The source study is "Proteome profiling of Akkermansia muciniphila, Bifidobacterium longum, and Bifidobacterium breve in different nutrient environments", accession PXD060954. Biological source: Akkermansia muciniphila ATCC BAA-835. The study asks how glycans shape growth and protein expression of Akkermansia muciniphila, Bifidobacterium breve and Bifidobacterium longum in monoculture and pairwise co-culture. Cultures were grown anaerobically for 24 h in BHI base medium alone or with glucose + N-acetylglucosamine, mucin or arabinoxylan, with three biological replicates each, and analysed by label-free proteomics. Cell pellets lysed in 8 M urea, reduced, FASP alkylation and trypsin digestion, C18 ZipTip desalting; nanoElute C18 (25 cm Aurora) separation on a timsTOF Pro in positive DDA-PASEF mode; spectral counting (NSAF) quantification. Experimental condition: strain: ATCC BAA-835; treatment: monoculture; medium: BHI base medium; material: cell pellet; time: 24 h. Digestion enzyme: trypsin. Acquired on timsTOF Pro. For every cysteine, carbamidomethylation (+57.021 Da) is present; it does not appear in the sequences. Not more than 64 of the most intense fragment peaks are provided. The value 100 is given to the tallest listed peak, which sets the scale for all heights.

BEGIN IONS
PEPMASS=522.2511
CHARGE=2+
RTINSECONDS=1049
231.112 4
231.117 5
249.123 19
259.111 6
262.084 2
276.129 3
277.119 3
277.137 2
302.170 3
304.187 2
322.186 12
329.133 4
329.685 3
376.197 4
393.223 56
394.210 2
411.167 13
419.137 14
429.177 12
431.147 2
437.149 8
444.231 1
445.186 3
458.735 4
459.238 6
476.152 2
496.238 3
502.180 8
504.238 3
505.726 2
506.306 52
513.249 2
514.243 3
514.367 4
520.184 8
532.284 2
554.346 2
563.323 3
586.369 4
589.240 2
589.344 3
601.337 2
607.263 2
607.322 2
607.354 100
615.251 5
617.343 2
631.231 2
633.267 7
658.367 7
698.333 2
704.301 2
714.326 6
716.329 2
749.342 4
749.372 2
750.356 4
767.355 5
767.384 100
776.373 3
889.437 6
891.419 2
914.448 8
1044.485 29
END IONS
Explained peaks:
* 322.186 = y2
* 393.223 = y3
* 506.306 = y4
* 607.354 = y5
* 767.384 = y6
* 914.448 = y7
* 277.119 = b2
* 437.149 = b3
* 376.197 = y3-NH3
* 589.344 = y5-H2O
* 749.372 = y6-H2O
* 750.356 = y6-NH3
* 259.111 = b2-H2O
* 419.137 = b3-H2O
* 520.184 = b4-H2O
* 633.267 = b5-H2O
* 704.301 = b6-H2O
* 249.123 = a2
* 513.249 = prec-H2O++
* 262.084 = internal-CT
Proposed sequence: EFCTLAFR
Conf.: firm, 99%
Formula: C47H70N12O13S
Error: -2.8 ppm
Backbone bonds with an ion: 6 of 7
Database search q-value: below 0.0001
Observed mass: 1042.488 Da
Residues the ladder does not order: F7-R8